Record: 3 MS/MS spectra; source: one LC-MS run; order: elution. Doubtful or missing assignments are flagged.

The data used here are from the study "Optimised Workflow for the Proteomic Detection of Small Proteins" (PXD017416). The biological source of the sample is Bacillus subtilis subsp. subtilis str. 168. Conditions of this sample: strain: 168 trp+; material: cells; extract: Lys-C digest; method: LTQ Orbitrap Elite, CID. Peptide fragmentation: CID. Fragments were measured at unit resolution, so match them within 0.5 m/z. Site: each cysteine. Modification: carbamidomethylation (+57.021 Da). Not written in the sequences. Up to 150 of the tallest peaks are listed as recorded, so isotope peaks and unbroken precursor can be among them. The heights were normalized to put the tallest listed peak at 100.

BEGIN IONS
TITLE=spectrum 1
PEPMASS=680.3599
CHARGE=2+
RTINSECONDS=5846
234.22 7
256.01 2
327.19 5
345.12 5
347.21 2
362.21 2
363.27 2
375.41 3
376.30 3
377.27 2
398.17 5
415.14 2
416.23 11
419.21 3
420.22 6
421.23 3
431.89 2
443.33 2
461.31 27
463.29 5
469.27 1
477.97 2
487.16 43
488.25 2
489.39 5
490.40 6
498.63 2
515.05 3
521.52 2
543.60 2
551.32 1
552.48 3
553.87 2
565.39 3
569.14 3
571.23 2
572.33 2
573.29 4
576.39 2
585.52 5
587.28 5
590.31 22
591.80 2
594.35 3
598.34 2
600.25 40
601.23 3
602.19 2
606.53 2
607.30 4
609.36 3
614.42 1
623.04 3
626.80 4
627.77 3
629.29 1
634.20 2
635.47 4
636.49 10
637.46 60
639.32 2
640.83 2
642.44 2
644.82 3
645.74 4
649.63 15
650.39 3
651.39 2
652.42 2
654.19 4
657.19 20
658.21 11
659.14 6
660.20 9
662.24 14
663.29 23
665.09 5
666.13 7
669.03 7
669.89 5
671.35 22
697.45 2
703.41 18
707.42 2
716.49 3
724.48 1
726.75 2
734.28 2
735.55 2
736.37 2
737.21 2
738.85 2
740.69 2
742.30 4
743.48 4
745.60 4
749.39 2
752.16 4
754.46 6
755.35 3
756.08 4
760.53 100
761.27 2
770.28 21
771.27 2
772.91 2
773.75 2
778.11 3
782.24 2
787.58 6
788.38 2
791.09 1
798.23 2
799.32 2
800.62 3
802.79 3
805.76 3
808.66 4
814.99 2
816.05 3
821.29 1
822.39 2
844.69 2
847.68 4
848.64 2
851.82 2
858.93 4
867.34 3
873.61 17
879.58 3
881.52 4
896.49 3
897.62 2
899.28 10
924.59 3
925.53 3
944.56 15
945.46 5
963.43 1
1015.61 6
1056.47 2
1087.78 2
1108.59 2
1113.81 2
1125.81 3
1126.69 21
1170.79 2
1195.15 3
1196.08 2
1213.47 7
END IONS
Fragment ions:
760.53: y7
487.16: b5
600.25: b6
461.31: y4
590.31: y5
671.35: precursor-18^2
1126.69: b11
770.28: b8
657.19: b7
703.41: y6
873.61: y8
944.56: y9
658.21: b7 isotope
416.23: b4
899.28: b9
234.22: y2
1015.61: y10
327.19: b3-18
345.12: b3
398.17: b4-18
945.46: y9 isotope
881.52: b9-18
573.29: y5-17
601.23: b6 isotope
1108.59: b11-18
488.25: b5 isotope
771.27: b8 isotope
Putative peptide: [+43.0058]-ETAAALGIENISK, fairly high, 90%
Chemical formula: C57H98N16O22; Species: Bacillus subtilis

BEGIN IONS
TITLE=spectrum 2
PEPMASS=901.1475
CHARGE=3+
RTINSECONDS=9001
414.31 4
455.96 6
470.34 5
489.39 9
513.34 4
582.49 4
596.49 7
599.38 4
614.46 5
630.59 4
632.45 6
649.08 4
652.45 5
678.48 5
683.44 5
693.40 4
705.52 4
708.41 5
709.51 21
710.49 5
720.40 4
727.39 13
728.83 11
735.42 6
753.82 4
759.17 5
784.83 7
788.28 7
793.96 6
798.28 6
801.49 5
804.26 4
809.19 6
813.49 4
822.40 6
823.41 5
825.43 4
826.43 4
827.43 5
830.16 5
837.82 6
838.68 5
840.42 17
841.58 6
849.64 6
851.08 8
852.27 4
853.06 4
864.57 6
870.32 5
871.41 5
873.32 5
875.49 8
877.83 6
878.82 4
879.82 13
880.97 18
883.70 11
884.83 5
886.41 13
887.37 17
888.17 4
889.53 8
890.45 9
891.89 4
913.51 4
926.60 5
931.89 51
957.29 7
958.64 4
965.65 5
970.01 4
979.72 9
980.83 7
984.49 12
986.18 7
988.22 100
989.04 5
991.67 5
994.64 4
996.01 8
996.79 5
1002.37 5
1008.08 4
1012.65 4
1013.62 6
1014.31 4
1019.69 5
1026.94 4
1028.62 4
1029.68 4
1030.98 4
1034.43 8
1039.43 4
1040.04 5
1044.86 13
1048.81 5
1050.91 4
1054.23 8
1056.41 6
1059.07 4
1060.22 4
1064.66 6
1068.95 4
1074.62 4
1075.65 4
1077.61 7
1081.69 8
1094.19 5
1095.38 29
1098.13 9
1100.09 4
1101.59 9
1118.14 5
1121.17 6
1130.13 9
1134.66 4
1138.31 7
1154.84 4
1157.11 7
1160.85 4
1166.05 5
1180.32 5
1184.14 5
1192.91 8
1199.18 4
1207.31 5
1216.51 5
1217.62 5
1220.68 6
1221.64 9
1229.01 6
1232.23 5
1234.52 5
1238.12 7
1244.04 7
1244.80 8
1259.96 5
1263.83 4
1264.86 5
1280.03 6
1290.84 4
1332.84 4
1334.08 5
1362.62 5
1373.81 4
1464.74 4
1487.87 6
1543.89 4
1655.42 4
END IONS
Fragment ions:
988.22: y19^2
931.89: y18^2
1095.38: y21^2
709.51: b7-18
840.42: b8
1044.86: y20^2
727.39: b7
489.39: y4
1098.13: b22-18^2
841.58: b8 isotope
710.49: b7-18 isotope
614.46: b6
414.31: b4
513.34: b5
Putative peptide: [+43.0058]-AIADVTIIPIGTETPSVSAYVADVQK, very low, 30%

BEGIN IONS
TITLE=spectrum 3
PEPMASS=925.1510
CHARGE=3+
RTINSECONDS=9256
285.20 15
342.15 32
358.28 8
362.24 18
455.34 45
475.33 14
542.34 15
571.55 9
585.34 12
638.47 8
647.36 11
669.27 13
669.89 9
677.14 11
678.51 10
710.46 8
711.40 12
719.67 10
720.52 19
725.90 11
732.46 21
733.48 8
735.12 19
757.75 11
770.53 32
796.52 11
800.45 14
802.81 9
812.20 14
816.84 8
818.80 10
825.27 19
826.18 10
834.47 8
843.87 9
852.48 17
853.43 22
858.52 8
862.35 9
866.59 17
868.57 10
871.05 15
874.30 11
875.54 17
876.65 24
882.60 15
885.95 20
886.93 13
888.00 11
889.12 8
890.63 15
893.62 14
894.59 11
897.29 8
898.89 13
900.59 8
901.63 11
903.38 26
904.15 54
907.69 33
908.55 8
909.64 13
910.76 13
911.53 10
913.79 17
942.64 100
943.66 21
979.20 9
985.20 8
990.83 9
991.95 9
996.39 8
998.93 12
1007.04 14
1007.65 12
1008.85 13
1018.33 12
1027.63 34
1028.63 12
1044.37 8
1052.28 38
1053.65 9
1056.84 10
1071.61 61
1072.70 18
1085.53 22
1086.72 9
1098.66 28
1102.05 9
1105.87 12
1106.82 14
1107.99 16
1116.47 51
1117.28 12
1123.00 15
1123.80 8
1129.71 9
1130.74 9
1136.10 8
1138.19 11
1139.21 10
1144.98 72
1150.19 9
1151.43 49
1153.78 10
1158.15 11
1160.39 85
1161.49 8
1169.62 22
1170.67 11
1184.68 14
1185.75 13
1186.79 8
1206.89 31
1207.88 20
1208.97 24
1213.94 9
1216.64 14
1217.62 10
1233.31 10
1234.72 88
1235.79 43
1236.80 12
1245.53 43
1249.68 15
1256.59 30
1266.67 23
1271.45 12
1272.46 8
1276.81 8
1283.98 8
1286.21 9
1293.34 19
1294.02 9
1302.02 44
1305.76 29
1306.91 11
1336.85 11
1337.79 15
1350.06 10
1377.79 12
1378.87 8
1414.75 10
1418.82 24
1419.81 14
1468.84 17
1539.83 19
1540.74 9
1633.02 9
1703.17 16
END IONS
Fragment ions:
942.64: y9
1234.72: y11
1160.39: y22^2
1071.61: y10
1116.47: y21^2
455.34: b5
1235.79: y11 isotope
1245.53: y24^2
1052.28: y20^2
1027.63: b10
907.69: b18-18^2
770.53: b16^2
342.15: b4
1206.89: b23^2
1256.59: b13
1305.76: y12
1098.66: b11
1418.82: y13
1169.62: b12
943.66: y9 isotope
732.46: y7
735.12: b15^2
1539.83: b16
1072.70: y10 isotope
362.24: y4
1468.84: b15
285.20: b3
542.34: b6
1216.64: y23^2 or y11-18
475.33: y5
1419.81: y13 isotope
800.45: b8
1028.63: b10 isotope
1306.91: y12 isotope
874.30: y17^2
1170.67: b12 isotope
678.51: b14^2
1540.74: b16 isotope
1053.65: y10-18
1150.19: b22^2
900.59: a9
733.48: y7 isotope
1276.81: b25-18^2
Putative peptide: [+43.0058]-GLAGLSEEQVAASVIAYEPIWAIGTGK, fairly high, 85%
Chemical formula: C125H197N31O40; Species: Bacillus subtilis